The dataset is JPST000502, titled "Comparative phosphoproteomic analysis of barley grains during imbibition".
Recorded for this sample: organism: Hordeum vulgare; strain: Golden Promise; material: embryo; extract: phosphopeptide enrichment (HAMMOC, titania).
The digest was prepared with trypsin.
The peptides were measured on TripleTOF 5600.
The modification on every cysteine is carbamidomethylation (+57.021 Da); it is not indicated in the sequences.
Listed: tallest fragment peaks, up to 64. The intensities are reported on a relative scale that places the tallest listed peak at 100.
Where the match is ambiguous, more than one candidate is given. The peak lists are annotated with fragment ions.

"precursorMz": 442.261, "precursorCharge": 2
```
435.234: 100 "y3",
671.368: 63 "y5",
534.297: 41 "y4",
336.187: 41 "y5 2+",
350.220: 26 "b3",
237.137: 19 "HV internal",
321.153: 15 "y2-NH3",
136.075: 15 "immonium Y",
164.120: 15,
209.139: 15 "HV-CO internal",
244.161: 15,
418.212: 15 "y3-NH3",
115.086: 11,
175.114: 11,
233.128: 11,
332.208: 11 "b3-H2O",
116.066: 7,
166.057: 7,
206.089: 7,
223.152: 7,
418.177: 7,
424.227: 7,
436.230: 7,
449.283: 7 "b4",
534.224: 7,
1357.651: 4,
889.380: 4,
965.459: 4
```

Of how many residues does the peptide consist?
It contains 7 residues.

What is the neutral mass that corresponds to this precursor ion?
882.507 Da = 2 × (m/z − 1.00728).

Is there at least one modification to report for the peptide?
No, nothing to report.

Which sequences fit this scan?
1. VIHVPYR [high, 90%]

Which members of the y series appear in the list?
y3, y4 and y5.

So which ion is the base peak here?
Peak m/z 435.234 -> y3: the last 3 residues (PYR), charge 1+.

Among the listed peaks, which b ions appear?
b3 and b4.

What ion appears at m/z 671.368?
Peak at m/z 671.368, assigned y5: the last 5 residues (HVPYR), charge 1+.